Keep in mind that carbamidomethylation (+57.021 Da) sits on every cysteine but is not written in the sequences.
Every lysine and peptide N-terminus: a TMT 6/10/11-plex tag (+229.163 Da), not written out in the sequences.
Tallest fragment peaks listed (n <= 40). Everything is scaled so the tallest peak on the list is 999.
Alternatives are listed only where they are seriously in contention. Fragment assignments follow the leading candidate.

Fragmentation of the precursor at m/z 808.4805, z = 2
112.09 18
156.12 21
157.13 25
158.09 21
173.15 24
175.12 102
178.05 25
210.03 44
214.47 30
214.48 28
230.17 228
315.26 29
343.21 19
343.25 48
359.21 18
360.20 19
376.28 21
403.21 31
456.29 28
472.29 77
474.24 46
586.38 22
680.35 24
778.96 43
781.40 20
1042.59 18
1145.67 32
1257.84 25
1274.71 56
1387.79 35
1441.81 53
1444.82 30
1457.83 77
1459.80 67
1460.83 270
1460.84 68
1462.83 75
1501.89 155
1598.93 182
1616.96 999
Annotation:
ion	m/z
imm. R-NH3	112.09
y1-NH3	158.09
y1	175.12
cleaved tag	230.17
a1	315.26
b1	343.25
y4	360.20
b2	472.29
y5	474.24
Call: LEALKENGGAR
How sure: 0.90
Modifications: only the fixed ones
Chemical formula: C64[13C]8H124N18[15N]2O21
Theoretical neutral mass: 1614.9459 Da
Mass error: +0.3 ppm
Cleavages seen: 5 of 10
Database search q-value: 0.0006
Organism: Homo sapiens

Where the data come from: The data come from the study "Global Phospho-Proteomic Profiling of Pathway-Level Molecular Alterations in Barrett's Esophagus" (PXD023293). Taxon: Homo sapiens. Experimental condition: material: esophageal biopsy; multiplexed: Barrett's esophagus, paired adjacent normal and non-Barrett's control biopsies. Enzymatic digestion was performed using trypsin. The data come from Q Exactive HF-X. Where isotope peaks gave a fragment's charge, it was converted to its singly charged m/z.